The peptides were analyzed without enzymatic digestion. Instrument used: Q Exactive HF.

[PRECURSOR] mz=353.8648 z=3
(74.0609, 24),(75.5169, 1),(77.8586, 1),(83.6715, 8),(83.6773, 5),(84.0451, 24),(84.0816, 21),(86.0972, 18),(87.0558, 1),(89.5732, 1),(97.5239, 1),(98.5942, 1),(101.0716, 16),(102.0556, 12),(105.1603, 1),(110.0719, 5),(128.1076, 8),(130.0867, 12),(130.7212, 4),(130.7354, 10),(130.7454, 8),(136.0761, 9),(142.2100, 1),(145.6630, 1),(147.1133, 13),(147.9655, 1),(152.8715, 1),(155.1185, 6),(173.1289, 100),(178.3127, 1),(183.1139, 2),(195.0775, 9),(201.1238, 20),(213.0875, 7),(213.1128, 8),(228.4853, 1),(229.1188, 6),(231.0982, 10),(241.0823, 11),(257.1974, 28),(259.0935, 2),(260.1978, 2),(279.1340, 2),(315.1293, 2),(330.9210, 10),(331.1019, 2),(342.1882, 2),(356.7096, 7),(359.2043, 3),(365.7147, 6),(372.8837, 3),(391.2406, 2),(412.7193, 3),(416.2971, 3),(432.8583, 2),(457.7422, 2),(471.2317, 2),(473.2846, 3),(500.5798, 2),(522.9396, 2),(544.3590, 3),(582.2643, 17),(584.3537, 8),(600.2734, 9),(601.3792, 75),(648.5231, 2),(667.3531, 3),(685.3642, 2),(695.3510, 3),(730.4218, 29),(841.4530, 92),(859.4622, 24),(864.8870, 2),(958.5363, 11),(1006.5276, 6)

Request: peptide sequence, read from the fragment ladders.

The precursor's neutral mass is 1058.573 Da, given m/z 353.8648 and charge 3+.

Reading the y ions from the C-terminus, with water plus a proton (19.018) as the start:
y1 147.1133: +128.0955 = K
y2 260.1978: +113.0845 = L/I
y3 416.2971: +156.0993 = R
y4 544.3590: +128.0619 = Q
y5 601.3792: +57.0202 = G
y6 730.4218: +129.0426 = E
y7 859.4622: +129.0404 = E
y8 958.5363: +99.0741 = V
From: last y ion; to: whole peptide (MH+); difference: 101.04 = T

The peptide assignment is TVEEGQRLK, for which the calculated mass is 1058.572 Da. The mass differences alone cannot distinguish L from I.

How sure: firm, 99%
Fragment ions:
147.1133	y1
74.0609	y1²⁺
260.1978	y2
416.2971	y3
544.3590	y4
601.3792	y5
730.4218	y6
365.7147	y6²⁺
859.4622	y7
958.5363	y8
201.1238	b2
130.0867	y1-NH3
584.3537	y5-NH3
356.7096	y6-H2O²⁺
841.4530	y7-H2O
183.1139	b2-H2O
173.1289	a2
229.1188	int VE
231.0982	int EE-CO
241.0823	int EE-H2O
259.0935	int EE
315.1293	int EGQ
342.1882	int GQR
471.2317	int EGQR
84.0451	immonium E-H2O
84.0816	immonium K-NH3
86.0972	immonium L/I
101.0716	immonium Q
102.0556	immonium E